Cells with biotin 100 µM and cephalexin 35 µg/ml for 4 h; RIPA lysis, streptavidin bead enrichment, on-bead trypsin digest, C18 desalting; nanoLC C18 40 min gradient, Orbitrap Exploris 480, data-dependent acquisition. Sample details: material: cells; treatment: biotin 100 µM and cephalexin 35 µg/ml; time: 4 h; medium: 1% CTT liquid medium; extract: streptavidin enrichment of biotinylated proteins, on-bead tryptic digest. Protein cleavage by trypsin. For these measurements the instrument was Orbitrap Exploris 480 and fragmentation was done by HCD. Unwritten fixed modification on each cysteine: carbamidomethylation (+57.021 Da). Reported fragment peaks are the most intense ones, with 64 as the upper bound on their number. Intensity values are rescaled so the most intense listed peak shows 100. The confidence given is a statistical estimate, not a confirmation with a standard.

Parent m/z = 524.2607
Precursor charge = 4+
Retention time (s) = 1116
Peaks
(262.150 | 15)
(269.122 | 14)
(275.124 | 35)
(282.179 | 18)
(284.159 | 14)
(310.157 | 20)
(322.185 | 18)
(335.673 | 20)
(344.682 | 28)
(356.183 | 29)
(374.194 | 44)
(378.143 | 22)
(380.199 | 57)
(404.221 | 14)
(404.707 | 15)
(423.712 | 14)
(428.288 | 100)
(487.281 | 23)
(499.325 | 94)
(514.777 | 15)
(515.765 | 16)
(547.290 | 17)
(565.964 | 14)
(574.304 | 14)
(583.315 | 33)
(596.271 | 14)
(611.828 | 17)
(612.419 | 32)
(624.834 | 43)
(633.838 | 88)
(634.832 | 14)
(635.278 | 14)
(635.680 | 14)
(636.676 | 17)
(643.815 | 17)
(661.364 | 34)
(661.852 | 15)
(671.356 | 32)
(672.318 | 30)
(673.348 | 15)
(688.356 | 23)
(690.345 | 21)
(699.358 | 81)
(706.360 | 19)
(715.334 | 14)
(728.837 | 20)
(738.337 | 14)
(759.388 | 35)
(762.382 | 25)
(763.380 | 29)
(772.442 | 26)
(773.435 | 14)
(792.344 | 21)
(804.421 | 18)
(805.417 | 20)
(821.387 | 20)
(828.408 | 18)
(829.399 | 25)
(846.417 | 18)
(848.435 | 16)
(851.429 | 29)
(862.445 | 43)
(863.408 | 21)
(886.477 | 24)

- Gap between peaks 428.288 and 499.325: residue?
  Delta = 71.037; match: alanine (A) (residue mass 71.037).

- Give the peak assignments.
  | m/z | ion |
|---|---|
| 275.12 | b2 |
| 282.18 | int. LAP |
| 335.67 | b6-H2O²⁺ |
| 344.68 | b6²⁺ |
| 356.18 | b3-H2O |
| 374.19 | b3 |
| 380.20 | b7²⁺ |
| 423.71 | b8²⁺ |
| 428.29 | y4 |
| 487.28 | b4 |
| 499.33 | y5 |
| 574.30 | b5 |
| 596.27 | b11-NH3²⁺ |
| 612.42 | y6 |
| 688.36 | b6 |
| 759.39 | b7 |
| 772.44 | y7 |
| 828.41 | b8-H2O |
| 829.40 | b8-NH3 |
| 846.42 | b8 |
| 886.48 | y8 |

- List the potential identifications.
  HHVISNASCTTNCLAPIAK
Confidence: 0.99
Other possibilities: -

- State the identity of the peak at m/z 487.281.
  The annotation at m/z 487.281 is b4, which stands for the first 4 residues (HHVI), charge 1+.

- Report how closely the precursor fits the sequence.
  The error is -0.4 ppm relative to the theoretical m/z of 524.2609.

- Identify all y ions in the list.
  y4, y5, y6, y7 and y8.